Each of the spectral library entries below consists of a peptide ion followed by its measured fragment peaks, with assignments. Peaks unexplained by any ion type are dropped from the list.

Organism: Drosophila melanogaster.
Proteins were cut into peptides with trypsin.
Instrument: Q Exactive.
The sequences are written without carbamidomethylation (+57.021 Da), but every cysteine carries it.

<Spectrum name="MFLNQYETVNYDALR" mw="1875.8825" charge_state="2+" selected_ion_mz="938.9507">
<moz>101.070 104.053 120.081 136.075 175.119 200.140 228.134 233.165 243.108 251.121 261.159 279.116 288.202 356.192 359.241 375.201 392.199 406.171 474.271 506.242 617.277 634.303 637.330 734.346 751.373 780.332 797.371 850.439 930.428 934.463 951.490 1062.520 1063.500 1080.531 1225.568 1243.594 1353.642 1354.609 1371.662 1485.687 1598.775</moz>
<I>4 6 13 4 15 3 9 4 15 63 3 62 2 7 25 6 18 4 12 7 10 7 13 2 57 2 2 31 2 2 67 9 2 91 3 100 7 7 25 17 2</I>
<assignment>"immonium Q" "immonium M" "immonium F" "immonium Y" "y1" "internal LN-CO" "internal LN" "internal FL-CO" "internal NQ" "a2" "internal FL" "b2" "y2" "internal LNQ" "y3" "internal FLN" "b3" "internal NQY" "y4" "b4" "b5-NH3" "b5" "y5" "y6-NH3" "y6" "b6-NH3" "b6" "y7" "prec-NH3++" "y8-NH3" "y8" "y9-H2O" "y9-NH3" "y9" "y10-H2O" "y10" "y11-H2O" "y11-NH3" "y11" "y12" "y13"</assignment>
</Spectrum>
Assignment confidence: almost certain

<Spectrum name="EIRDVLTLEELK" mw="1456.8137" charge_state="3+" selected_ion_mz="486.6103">
<moz>102.055 129.102 130.087 147.113 215.139 243.135 259.092 260.198 372.175 496.248 514.262 518.285 595.318 613.330 631.364 732.406</moz>
<I>23 88 40 50 21 15 12 36 22 18 61 48 68 100 37 89</I>
<assignment>"a1" "y1-H2O" "y1-NH3" "y1" "a2" "b2" "internal EE" "y2" "internal LEE" "b4-H2O" "b4" "y4" "b5-H2O" "b5" "y5" "y6"</assignment>
</Spectrum>
Assignment confidence: almost certain